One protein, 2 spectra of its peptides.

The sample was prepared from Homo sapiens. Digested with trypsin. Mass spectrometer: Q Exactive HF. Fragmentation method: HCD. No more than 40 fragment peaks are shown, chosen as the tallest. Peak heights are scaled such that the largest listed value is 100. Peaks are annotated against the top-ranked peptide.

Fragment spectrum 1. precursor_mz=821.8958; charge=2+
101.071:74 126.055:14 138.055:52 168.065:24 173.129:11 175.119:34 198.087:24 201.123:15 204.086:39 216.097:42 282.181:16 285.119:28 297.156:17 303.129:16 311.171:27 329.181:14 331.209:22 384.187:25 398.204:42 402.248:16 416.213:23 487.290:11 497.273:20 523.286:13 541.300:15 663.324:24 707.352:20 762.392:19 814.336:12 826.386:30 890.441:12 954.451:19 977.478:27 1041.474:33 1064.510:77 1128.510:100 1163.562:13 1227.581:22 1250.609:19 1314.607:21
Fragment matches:
y1: 175.12
y3: 331.21
y4: 402.25
y6: 663.32
y7: 826.39
y8: 954.45
y9: 1041.47
y10: 1128.51
y11: 1227.58
y12: 1314.61
b2: 201.12
b3: 329.18
b4: 416.21
y7-CH4SO: 762.39
y8-CH4SO: 890.44
y9-CH4SO: 977.48
y10-CH4SO: 1064.51
y12-CH4SO: 1250.61
b3-H2O: 311.17
b4-H2O: 398.20
b5-H2O: 497.27
a2: 173.13
internal SQ-H2O: 198.09
internal SQ: 216.10
internal SQS-H2O: 285.12
internal SQS: 303.13
immonium Q: 101.07
Candidates:
- LSQSVSSQYNM(ox)AGVR	confident, 99%

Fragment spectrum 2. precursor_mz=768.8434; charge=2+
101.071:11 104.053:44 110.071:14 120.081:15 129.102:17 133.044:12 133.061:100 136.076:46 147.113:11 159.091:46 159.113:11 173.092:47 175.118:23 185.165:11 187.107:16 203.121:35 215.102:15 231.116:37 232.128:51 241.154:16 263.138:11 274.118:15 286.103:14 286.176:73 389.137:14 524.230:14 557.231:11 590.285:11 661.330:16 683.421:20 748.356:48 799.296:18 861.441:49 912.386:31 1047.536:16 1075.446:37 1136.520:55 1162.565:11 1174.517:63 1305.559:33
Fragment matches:
y1: 133.06
y2: 232.13
b7: 799.30
b8: 912.39
b9: 1075.45
b10: 1174.52
b11: 1305.56
y2-NH3: 215.10
immonium M: 104.05
immonium H: 110.07
immonium C(cam): 133.04
immonium Y: 136.08
Candidates:
- SDC(cam)LGEHLYVMVN	confident, 99%

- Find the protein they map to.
  Methylosome subunit pICln (CLNS1A, P54105).

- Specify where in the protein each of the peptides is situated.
  SDCLGEHLYVMVN (71-83), LSQSVSSQYNMAGVR (192-206).

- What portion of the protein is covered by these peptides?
  The peptides include 28 of the 237 residues of the protein (12%).